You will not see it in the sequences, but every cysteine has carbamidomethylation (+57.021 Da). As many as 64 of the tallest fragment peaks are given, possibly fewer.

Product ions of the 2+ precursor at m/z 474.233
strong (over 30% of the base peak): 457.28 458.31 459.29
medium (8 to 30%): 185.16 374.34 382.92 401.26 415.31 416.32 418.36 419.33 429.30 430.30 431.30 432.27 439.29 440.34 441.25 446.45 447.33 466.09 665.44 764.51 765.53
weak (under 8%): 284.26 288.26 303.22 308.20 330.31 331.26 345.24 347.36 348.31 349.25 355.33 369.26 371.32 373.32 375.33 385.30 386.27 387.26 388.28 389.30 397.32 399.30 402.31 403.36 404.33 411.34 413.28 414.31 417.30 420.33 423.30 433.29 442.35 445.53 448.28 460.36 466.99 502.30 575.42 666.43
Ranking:
1) (ac)-MELSAAAGR - 55%
Matched peaks: y4 374.34, b3 416.32

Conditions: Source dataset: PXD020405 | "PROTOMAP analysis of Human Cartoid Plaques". Organism: Homo sapiens. Sample conditions: material: carotid atherosclerotic plaque tissue; clinical group: carotid atherosclerosis; method: SDS-PAGE in-gel tryptic digest, label-free LC-MS/MS; fraction: gel band 17. The proteins underwent trypsin digestion. Fragmentation method: CID. Fragment tolerance: 0.5 m/z.